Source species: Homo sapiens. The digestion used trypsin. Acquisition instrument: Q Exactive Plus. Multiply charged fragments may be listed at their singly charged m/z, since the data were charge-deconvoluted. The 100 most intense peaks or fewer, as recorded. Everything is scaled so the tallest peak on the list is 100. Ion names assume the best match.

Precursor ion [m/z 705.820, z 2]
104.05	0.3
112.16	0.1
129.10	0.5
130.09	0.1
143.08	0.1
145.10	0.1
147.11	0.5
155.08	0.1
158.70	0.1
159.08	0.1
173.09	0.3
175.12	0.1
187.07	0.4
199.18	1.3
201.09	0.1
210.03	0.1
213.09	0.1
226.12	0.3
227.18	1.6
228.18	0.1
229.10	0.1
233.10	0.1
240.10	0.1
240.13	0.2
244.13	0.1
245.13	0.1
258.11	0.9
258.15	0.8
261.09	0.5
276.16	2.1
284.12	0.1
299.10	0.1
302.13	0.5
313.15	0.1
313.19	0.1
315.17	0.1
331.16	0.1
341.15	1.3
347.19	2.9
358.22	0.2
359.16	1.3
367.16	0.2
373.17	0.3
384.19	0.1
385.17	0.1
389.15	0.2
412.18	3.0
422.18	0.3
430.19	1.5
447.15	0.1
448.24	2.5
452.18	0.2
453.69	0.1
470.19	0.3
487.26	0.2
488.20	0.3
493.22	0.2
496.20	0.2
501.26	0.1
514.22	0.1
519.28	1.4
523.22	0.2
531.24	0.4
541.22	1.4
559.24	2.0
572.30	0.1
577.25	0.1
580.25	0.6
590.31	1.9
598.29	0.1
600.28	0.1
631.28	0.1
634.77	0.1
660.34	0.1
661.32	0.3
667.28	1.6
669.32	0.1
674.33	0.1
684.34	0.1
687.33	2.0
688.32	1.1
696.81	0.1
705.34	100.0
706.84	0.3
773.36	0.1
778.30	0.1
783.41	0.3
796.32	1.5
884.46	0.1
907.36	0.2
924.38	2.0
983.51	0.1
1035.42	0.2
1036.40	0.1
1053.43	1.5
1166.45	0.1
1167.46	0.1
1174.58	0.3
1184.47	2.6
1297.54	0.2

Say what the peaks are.
104.05 imm(M); 175.12 y1; 199.18 a2; 227.18 b2; 228.18 b2 isotope; 358.22 b3; 389.15 internal-MEQ; 422.18 y3; 453.69 y8-H2O^2+; 487.26 b4; 493.22 y4; 580.25 y5; 598.29 b5-NH3; 667.28 y6; 696.81 precursor-H2O^2+; 796.32 y7; 907.36 y8-NH3; 924.38 y8; 1035.42 y9-H2O; 1036.40 y9-NH3; 1053.43 y9; 1166.45 y10-H2O; 1184.47 y10; 1297.54 y11

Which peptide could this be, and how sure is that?
LLMEQESSAC[Carbamidomethyl]SR [99%]

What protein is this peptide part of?
Peroxisomal membrane protein 11B (PEX11B, O96011), residues 144 to 155.

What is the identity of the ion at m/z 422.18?
The signal at m/z 422.18 is annotated y3: the last 3 residues (CSR), charge 1+.

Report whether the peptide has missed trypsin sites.
No missed cleavages.

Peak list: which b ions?
b2, b3 and b4.